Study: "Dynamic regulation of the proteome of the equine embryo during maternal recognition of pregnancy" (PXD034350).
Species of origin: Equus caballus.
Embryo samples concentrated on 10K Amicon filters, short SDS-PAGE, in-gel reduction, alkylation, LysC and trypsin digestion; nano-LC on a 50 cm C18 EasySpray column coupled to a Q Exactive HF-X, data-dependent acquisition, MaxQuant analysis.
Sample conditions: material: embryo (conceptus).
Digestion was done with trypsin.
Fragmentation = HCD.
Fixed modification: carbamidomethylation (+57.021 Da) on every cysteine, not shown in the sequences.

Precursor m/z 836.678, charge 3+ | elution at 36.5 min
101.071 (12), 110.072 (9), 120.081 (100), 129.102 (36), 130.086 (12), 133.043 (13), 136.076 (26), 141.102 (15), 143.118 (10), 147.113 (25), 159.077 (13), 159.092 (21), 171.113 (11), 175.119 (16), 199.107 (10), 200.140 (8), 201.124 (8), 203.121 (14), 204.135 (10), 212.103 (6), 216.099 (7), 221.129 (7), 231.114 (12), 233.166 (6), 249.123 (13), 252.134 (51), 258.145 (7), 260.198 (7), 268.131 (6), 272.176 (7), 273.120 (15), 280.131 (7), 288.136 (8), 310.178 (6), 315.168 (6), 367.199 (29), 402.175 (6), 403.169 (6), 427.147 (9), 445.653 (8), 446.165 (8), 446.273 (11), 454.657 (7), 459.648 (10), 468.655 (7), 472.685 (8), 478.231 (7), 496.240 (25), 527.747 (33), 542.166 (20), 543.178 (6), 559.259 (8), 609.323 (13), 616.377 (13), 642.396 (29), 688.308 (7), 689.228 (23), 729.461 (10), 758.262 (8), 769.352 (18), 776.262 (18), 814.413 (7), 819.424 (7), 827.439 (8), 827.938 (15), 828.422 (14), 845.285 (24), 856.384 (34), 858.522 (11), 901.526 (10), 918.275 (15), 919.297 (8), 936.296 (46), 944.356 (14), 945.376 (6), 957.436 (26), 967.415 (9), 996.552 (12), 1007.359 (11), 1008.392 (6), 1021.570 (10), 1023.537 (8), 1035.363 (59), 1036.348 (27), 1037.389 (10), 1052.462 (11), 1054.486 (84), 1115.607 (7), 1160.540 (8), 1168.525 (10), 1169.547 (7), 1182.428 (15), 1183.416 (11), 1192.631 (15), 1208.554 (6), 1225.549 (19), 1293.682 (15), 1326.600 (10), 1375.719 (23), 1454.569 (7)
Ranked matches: {"[Carbamyl]-MDHDFSCVFTGNPTSCIEGYK": 0.85, "another sequence or form": 0.15}
Modifications: carbamylation on the N-terminus
Calculated mass: 2507.0192 Da
Matched intensity: 55%
Source protein: Uncharacterized protein (LOC102148236, A0A9L0RG39)
Organism: Equus caballus
Measured neutral mass: 2507.012 Da
Annotation:
110.072 → imm H
120.081 → imm F
129.102 → y1-H2O
130.086 → y1-NH3
133.043 → imm C(cam)
136.076 → imm Y
147.113 → y1
159.077 → int TG
171.113 → int PT-CO
199.107 → int PT
212.103 → int NP
221.129 → int FT-CO
231.114 → int FT-H2O
249.123 → int FT
273.120 → int TGN
310.178 → y2
367.199 → y3
459.648 → b7-H2O++
468.655 → b7++
478.231 → y4-H2O
496.240 → y4
527.747 → y9++
542.166 → b4
609.323 → y5
689.228 → b5
758.262 → b6-H2O
769.352 → y6
776.262 → b6
856.384 → y7
918.275 → b7-H2O
936.296 → b7
957.436 → y8
1035.363 → b8
1054.486 → y9
1168.525 → y10
1182.428 → b9
1225.549 → y11
1326.600 → y12